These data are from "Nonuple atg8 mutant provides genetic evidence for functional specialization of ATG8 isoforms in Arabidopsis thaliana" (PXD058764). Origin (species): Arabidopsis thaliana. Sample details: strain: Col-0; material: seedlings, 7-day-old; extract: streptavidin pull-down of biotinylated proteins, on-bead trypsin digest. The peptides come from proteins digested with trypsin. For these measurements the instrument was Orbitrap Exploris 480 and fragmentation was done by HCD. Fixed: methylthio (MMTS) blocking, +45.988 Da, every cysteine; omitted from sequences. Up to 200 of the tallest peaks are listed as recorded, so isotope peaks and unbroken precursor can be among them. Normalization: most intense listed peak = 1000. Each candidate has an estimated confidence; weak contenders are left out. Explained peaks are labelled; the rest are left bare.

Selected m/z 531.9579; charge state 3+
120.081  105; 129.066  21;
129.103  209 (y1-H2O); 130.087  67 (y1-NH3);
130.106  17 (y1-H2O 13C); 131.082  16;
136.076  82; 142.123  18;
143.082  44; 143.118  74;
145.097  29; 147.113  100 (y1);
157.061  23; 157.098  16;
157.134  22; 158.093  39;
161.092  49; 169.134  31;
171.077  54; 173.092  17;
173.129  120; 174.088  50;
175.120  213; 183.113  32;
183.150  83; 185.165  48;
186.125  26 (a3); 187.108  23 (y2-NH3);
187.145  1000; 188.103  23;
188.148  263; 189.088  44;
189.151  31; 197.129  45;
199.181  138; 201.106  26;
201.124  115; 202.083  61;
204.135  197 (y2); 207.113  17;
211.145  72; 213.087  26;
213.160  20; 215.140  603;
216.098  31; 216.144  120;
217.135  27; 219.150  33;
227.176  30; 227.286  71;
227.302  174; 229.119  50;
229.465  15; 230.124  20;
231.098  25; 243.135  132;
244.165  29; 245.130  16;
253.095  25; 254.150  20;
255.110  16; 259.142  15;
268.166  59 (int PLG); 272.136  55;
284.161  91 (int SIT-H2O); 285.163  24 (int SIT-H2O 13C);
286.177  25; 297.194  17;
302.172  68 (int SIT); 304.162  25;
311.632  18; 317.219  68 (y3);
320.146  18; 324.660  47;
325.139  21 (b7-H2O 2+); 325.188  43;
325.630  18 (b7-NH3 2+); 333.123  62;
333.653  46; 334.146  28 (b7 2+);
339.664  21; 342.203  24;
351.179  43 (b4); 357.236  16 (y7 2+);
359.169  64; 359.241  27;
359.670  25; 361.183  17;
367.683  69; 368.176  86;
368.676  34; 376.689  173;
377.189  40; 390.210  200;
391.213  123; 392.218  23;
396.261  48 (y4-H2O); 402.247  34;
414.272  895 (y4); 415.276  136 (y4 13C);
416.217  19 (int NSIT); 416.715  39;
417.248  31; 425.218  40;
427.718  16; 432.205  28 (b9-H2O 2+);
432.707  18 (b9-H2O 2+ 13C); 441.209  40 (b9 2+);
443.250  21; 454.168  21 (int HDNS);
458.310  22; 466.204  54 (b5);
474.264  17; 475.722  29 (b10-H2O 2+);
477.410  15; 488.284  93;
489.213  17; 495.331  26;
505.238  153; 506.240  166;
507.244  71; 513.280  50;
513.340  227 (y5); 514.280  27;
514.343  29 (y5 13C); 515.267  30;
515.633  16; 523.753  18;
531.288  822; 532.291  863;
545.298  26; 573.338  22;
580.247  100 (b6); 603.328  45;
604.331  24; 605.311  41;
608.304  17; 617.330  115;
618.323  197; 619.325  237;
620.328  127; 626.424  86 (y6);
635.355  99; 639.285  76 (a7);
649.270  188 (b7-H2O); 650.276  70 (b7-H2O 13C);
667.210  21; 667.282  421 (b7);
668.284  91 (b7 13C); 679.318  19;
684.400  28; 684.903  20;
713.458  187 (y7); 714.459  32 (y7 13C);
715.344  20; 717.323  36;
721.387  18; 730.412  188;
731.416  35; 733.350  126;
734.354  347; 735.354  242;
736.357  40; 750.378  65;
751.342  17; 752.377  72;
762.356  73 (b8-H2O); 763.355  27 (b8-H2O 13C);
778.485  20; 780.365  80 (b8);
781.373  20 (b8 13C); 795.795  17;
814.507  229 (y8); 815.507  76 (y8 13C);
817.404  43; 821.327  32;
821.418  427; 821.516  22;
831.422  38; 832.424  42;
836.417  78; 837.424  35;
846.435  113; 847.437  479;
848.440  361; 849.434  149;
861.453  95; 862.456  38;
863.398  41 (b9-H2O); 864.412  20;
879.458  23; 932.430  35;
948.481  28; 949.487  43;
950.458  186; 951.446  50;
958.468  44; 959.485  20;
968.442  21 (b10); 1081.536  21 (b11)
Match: GGVHDNSITSIVPLGK
Estimated probability: 99%
Mods: none
Formula: C69H116N20O23
Calculated mass: 1592.8522 Da
Error: -0.2 ppm
Share of listed intensity explained: 25%
Backbone bonds with an ion: 12 of 15
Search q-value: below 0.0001
Observed mass: 1592.852 Da
Order taken from the database: G1-H4